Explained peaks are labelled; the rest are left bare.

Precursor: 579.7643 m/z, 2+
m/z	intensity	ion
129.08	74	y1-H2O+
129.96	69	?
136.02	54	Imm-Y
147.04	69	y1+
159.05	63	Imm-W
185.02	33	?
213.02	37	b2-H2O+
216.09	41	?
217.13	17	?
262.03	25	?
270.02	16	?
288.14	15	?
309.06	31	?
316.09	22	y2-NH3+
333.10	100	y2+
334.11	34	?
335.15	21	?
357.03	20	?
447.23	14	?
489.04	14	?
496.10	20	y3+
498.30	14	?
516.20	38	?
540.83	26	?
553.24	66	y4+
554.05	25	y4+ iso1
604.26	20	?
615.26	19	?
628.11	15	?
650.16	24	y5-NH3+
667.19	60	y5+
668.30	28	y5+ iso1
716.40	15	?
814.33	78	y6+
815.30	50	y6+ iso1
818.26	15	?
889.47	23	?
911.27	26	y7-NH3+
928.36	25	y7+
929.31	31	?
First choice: (ac)-STNFNGYWK (99%)
PTMs: acetylation on the N-terminus; Share of listed intensity explained: 59%; Cleavages seen: 7 of 8

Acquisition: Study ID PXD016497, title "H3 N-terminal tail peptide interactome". Organism of origin: Xenopus laevis. Sample conditions: material: egg extract; extract: biotinylated H3.3 N-terminal tail peptide pull-down, streptavidin beads. Peptides were produced with trypsin as the protease. The measurements used Orbitrap Fusion as the mass spectrometer and HCD for fragmentation. Low-resolution MS/MS; allow 0.5 m/z on fragment masses.